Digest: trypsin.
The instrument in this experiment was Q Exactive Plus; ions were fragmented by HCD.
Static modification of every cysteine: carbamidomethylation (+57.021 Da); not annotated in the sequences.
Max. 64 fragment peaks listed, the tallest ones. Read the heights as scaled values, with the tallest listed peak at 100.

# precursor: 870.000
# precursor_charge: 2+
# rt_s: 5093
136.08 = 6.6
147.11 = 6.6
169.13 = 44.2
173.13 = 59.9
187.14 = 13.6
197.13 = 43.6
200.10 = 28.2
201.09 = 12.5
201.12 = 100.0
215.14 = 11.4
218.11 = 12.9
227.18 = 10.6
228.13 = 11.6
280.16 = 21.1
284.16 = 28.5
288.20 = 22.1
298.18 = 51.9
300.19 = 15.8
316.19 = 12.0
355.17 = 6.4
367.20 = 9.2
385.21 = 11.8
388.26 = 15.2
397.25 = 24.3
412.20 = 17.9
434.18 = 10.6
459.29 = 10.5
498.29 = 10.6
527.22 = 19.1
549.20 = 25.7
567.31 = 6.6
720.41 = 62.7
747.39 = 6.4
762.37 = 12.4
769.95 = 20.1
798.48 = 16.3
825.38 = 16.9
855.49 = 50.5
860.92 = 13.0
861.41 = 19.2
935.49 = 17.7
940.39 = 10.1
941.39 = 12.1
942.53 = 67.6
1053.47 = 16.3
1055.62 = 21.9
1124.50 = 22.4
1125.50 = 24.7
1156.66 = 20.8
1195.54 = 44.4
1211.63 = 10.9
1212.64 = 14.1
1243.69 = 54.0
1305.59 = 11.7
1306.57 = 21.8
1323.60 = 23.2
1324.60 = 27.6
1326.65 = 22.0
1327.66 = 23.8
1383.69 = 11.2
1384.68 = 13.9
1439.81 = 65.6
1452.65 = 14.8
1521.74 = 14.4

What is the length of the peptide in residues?
Residues: 17.

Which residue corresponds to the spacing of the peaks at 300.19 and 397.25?
For a gap of 97.06, the match is proline (P), with residue mass 97.05.

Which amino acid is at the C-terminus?
That is lysine (K).

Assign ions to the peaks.
147.11 is y1, 388.26 is y3, 459.29 is y4, 798.48 is y7, 855.49 is y8, 942.53 is y9, 1055.62 is y10, 1156.66 is y11, 1243.69 is y12, 1439.81 is y14, 720.41 is y14^2, 769.95 is y15^2, 201.12 is b2, 300.19 is b3, 397.25 is b4, 173.13 is a2, 169.13 is VP-28 internal, 187.14 is TL-28 internal, 197.13 is VP internal, 215.14 is TL internal, 284.16 is PVS internal, 385.21 is PVST internal, 498.29 is PVSTL internal

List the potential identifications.
TVVPVSTLSGPELALQK [99%]

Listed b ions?
b2, b3 and b4.

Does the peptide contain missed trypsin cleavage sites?
The peptide contains none.

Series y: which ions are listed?
y1, y3, y4, y7, y8, y9, y10, y11, y12, y14 and y15.